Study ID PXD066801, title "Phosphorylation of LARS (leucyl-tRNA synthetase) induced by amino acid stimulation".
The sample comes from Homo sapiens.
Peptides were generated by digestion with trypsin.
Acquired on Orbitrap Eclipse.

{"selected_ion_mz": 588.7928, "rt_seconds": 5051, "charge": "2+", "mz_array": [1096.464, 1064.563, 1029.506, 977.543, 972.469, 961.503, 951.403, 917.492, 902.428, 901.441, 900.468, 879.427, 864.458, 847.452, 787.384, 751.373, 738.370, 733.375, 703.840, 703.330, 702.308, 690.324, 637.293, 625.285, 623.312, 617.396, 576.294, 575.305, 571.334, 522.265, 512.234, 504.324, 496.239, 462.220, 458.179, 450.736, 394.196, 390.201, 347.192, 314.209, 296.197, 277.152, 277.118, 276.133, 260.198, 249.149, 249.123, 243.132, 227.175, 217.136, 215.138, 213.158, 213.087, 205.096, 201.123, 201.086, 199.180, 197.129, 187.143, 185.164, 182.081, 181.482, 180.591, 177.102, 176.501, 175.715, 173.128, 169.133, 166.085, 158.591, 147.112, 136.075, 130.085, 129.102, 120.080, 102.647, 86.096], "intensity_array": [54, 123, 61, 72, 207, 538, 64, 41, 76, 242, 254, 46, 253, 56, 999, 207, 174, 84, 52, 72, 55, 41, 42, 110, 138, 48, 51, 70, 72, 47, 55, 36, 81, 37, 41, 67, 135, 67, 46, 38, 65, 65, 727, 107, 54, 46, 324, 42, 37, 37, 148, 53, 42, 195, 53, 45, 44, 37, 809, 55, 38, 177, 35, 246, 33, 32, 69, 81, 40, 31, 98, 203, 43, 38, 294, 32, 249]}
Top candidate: FEIPDIDAEK
Match probability: 0.99
Other contenders: n/a
Modifications: none | Molecular formula: C53H81N11O19 | Calculated mass: 1175.5710 Da | Error: +0.0 ppm | Bonds covered: 9 of 9 | From protein: Acyl carrier protein, mitochondrial (NDUFAB1, O14561) | Observed mass: 1175.571 Da | Cleavage: one end was not made by the enzyme | Order not shown by the fragments: none
Identified fragments: 86.10 immonium L/I; 120.08 immonium F; 129.10 y1-H2O; 130.09 y1-NH3; 147.11 y1; 249.12 a2; 277.12 b2; 347.19 y3; 390.20 b3; 394.20 y7^2+; 450.74 y8^2+; 462.22 y4; 512.23 internal-PDIDA; 575.31 y5; 690.32 y6; 787.38 y7; 900.47 y8; 901.44 b8; 1029.51 y9